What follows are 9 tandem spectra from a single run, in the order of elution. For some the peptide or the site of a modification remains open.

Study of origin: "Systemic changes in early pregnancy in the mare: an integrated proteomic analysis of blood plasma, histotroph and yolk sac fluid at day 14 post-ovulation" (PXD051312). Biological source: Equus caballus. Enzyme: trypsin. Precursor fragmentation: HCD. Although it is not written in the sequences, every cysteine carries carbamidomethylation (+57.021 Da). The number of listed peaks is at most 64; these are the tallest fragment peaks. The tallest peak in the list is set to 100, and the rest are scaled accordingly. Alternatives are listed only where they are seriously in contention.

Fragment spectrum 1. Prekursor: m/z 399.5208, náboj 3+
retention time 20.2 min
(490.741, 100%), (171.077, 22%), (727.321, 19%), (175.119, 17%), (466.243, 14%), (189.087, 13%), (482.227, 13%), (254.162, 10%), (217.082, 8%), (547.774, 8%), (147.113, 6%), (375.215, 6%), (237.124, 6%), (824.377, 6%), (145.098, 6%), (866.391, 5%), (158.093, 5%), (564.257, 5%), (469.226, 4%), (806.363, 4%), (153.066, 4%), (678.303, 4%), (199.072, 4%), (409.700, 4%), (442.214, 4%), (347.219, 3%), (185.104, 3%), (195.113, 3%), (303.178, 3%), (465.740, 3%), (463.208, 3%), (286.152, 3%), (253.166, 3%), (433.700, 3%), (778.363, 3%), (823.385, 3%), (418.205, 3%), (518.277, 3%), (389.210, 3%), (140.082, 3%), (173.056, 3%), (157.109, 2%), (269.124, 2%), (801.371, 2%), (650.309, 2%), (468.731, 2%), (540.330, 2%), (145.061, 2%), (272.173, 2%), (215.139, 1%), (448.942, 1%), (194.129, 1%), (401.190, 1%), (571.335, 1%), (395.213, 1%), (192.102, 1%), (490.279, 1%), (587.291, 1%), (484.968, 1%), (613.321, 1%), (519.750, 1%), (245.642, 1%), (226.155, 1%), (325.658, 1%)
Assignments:
490.741: y7++
727.321: y5
175.119: y1
189.087: a2
482.227: y7-NH3++
254.162: internal PR
217.082: b2
866.391: y6-NH3
158.093: y1-NH3
564.257: y4
806.363: internal PRYTCQ
678.303: internal PRYTC
199.072: b2-H2O
442.214: y6++
303.178: y2
463.208: y3
286.152: y2-NH3
433.700: y6-NH3++
518.277: internal PRYT
157.109: y1-H2O
Call: TDPRYTCQR (99%)
Modified residues: only the fixed ones
Calculated mass: 1195.5404 Da
Share of listed intensity explained: 60%

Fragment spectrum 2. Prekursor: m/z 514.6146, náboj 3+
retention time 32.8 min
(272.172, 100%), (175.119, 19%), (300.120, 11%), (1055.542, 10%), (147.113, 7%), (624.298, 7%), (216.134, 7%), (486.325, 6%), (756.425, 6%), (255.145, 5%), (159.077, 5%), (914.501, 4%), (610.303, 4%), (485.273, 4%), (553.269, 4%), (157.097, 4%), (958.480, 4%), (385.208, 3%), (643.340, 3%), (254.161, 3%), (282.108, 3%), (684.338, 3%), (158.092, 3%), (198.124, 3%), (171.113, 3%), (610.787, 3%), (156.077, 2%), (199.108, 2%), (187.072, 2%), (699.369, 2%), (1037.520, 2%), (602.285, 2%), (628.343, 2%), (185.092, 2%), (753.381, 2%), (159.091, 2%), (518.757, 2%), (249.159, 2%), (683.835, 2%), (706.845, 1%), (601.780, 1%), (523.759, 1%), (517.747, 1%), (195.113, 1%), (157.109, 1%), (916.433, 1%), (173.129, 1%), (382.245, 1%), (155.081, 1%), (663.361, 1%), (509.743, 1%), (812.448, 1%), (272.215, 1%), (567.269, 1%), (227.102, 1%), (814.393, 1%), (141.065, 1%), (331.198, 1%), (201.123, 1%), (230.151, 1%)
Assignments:
272.172: y2
175.119: y1
300.120: internal PSD
216.134: b2
255.145: y2-NH3
159.077: internal GT
914.501: b9
485.273: internal KLQD
157.097: b3++
254.161: y2-H2O
282.108: internal PSD-H2O
158.092: y1-NH3
198.124: b2-H2O
171.113: internal LG
199.108: b2-NH3
628.343: y5
185.092: internal PS
157.109: y1-H2O
141.065: internal GT-H2O
230.151: internal TK
Call: SKPSDLGTKLQDPR (75%)

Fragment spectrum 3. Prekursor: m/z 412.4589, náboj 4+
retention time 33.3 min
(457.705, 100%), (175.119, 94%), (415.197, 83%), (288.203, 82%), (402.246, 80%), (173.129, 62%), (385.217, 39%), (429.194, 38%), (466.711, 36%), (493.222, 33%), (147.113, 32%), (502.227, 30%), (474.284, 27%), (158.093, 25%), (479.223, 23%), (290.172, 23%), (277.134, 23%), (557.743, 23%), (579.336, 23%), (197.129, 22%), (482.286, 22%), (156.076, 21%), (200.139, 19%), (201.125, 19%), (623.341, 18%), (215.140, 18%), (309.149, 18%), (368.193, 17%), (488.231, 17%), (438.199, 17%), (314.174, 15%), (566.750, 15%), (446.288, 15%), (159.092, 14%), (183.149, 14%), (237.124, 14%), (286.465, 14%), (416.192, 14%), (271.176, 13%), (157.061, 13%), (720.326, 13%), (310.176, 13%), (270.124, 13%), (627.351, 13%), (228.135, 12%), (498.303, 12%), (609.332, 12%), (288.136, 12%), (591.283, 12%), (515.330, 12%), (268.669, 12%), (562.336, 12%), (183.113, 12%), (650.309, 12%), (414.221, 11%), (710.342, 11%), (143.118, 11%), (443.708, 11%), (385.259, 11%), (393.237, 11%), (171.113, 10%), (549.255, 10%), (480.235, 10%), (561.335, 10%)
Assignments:
457.705: b7-H2O++
175.119: y1
288.203: y2
402.246: y3
385.217: y3-NH3
429.194: b6-H2O++
466.711: b7++
493.222: b8-H2O++
502.227: b8++
158.093: y1-NH3
557.743: b9-H2O++
200.139: internal LN-CO
438.199: b6++
314.174: y5-NH3++
566.750: b9++
159.092: Imm-W
271.176: y2-NH3
720.326: b5-H2O
627.351: y5-NH3
228.135: internal LN
498.303: y4-NH3
288.136: a2
591.283: b4-H2O
515.330: y4
480.235: internal REHG
Call: EWHREHGAELNLR (98%)
Modified residues: none
Calculated mass: 1645.8073 Da
Share of listed intensity explained: 51%

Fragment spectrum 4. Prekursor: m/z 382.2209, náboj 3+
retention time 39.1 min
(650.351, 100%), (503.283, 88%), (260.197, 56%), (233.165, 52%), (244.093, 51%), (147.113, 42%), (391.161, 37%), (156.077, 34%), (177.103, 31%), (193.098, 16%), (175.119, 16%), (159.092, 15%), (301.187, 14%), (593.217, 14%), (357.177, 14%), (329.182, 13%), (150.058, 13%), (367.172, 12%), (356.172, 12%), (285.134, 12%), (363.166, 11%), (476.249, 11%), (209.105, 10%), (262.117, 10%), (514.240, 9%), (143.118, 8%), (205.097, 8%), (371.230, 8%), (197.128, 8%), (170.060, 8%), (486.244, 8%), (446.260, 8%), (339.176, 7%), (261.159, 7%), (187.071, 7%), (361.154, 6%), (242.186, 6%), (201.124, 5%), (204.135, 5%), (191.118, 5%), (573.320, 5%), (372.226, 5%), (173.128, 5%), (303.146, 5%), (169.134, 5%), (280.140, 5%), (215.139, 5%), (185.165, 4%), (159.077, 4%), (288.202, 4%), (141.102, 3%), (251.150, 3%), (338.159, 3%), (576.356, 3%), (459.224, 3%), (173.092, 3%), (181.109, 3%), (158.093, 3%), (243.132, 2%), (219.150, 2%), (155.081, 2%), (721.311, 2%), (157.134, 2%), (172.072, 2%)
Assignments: none made
Call: none found

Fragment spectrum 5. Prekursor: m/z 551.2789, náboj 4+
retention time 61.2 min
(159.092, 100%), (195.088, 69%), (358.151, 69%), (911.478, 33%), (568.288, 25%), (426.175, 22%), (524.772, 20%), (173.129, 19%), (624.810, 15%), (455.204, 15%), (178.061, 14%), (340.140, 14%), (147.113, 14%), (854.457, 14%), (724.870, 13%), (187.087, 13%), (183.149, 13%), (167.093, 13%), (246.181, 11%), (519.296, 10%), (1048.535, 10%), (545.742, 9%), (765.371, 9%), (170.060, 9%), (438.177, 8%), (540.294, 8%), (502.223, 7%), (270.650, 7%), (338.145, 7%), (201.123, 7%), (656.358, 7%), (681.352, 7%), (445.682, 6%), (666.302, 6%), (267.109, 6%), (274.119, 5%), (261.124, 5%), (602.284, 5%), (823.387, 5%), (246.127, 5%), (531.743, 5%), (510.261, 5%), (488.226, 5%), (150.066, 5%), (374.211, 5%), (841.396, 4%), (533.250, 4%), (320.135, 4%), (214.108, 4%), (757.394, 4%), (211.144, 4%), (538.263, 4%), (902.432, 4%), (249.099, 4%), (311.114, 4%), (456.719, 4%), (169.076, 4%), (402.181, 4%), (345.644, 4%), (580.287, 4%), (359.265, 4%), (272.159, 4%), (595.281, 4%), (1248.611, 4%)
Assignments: none made
Call: not identified

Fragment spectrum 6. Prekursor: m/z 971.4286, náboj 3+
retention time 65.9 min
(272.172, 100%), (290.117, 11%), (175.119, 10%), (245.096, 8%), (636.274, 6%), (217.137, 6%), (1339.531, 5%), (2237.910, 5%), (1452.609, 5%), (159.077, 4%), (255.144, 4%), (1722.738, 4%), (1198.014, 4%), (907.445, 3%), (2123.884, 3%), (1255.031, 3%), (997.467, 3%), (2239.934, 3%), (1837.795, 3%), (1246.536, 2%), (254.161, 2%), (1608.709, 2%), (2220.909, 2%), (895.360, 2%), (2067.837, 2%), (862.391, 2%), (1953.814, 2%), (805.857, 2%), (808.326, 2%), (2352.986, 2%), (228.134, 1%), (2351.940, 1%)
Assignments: none made
Call: unknown

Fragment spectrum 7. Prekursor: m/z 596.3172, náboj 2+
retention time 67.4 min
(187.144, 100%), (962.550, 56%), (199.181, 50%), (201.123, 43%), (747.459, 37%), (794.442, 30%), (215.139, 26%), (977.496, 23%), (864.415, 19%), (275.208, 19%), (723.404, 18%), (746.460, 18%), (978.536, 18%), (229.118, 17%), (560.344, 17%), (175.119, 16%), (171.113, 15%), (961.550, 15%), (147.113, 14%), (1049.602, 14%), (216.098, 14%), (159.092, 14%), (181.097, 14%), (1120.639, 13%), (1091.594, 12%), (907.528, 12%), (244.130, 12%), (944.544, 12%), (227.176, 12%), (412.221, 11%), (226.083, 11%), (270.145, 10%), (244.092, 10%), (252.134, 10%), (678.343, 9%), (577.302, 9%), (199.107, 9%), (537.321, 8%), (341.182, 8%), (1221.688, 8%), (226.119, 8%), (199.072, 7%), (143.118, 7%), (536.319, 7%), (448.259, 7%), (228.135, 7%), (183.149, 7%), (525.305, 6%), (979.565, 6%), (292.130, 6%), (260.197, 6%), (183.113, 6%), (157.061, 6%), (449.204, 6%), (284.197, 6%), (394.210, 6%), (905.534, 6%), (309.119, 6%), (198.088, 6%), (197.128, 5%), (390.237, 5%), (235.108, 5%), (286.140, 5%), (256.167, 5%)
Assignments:
187.144: a2
215.139: b2
977.496: y9
864.415: y8
147.113: y1
678.343: y6
577.302: y5
448.259: y4
260.197: y2
284.197: internal ILG
197.128: b2-H2O
Call: TILGETEGMLK (95%)
Modified residues: none
Calculated mass: 1190.6217 Da
Share of listed intensity explained: 24%
Likely co-fragmented peptide: VEGGTPLFTLR (2+, m/z 595.33): y1 175.119, b2 229.118, b3 286.140, y4 536.319, y6 746.460, y9 961.550

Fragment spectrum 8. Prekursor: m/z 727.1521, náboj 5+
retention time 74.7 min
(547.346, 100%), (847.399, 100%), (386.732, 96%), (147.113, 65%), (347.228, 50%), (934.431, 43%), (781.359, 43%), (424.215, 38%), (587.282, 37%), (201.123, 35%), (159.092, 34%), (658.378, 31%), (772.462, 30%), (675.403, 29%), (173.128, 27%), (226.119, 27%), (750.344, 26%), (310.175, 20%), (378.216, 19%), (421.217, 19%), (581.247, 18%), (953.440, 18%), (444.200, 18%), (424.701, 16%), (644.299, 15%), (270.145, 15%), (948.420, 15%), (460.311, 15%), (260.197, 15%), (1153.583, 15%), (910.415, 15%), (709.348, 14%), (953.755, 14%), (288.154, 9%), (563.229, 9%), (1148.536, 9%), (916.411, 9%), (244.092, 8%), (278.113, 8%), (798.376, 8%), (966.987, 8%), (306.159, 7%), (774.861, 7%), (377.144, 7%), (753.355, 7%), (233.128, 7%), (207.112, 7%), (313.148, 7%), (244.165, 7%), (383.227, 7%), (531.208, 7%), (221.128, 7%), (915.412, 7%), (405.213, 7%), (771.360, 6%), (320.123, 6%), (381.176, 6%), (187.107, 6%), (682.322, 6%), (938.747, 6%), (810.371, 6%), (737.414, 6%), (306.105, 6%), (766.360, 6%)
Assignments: none made
Call: none found

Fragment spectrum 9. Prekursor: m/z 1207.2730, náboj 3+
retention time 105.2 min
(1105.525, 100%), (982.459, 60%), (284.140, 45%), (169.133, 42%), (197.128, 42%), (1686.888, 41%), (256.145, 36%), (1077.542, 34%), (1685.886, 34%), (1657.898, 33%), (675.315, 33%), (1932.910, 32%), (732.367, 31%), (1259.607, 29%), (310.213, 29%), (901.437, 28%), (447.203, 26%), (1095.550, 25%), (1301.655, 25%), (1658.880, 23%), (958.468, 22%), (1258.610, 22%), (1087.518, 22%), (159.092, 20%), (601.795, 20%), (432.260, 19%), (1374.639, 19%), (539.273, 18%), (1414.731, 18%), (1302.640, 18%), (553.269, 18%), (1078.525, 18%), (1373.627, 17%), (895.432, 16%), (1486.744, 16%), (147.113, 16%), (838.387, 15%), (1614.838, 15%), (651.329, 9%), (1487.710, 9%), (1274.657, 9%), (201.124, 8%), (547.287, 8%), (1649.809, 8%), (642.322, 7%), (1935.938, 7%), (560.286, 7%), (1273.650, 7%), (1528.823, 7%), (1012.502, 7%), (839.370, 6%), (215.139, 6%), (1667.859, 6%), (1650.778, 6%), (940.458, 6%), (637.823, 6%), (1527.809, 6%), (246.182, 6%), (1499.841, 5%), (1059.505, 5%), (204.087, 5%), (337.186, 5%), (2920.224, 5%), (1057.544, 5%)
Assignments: none made
Call: unknown